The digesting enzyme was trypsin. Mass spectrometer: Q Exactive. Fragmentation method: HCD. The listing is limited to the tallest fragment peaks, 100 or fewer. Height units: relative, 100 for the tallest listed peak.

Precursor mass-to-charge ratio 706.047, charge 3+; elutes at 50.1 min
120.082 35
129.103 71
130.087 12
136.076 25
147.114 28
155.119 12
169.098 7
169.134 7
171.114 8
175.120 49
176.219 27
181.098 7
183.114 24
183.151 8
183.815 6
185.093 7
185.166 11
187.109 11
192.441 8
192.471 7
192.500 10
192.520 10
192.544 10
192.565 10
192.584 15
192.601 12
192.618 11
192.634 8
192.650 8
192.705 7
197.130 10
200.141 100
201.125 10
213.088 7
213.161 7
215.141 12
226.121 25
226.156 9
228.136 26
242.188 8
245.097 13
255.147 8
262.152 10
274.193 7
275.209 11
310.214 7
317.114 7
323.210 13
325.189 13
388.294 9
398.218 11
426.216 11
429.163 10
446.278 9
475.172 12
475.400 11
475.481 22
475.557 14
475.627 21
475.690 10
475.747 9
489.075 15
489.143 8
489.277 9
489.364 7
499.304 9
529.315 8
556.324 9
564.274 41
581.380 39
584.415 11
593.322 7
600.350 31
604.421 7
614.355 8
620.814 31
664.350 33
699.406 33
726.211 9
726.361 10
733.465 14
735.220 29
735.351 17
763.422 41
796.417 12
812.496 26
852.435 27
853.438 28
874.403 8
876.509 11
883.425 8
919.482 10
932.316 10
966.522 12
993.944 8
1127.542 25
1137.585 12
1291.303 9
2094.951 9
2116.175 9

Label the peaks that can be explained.
175.120 (y1 +R); 262.152 (y2 +S); 446.278 (y4 +AL); 593.322 (y5 +M(+15.99)); 664.350 (y6 +A); 763.422 (y7 +V); 876.509 (y8 +L); 499.304 (b4); 1127.542 (b10); 564.274 (b10^2); 620.814 (b11^2 +L); 529.315 (y5-CH4SO); 600.350 (y6-CH4SO); 919.482 (b17-NH3^2)

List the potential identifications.
RKVDEAPSEDLLVAM(+15.99)ALSR 99%

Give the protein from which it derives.
Structure-specific endonuclease subunit SLX4 (SLX4, Q8IY92), residues 411 to 429.

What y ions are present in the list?
y1, y2, y4, y5, y6, y7 and y8.

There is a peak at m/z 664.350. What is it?
It is y6 at m/z 664.350: the last 6 residues (AMALSR), charge 1+.

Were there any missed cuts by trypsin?
2 in total, after R1 and K2.